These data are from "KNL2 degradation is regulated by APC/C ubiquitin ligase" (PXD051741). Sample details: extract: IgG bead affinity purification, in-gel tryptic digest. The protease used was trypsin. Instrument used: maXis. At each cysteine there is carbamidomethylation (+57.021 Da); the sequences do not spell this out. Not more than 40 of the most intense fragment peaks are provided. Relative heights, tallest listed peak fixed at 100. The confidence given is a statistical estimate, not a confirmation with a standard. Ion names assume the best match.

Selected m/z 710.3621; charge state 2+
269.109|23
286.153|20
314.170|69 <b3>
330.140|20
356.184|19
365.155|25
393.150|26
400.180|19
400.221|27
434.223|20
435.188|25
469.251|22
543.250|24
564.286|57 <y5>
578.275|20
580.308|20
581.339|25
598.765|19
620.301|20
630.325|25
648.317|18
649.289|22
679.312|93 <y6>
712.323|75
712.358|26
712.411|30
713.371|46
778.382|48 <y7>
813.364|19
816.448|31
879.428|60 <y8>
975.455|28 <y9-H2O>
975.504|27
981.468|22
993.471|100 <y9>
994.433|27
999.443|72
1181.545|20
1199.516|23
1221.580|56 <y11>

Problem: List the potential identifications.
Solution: VVDINTVDGFQGR, 0.99

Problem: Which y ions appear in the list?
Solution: y5, y6, y7, y8, y9 and y11.

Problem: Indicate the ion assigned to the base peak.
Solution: The peak at m/z 993.471 is the ion y9, which here means the last 9 residues (NTVDGFQGR), charge 1+.

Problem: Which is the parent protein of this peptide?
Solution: Probable helicase MAGATAMA 3 (MAA3, B6SFA4), residues 675 to 687; number of other genes with the same peptide: 3.

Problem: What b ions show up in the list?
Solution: b3.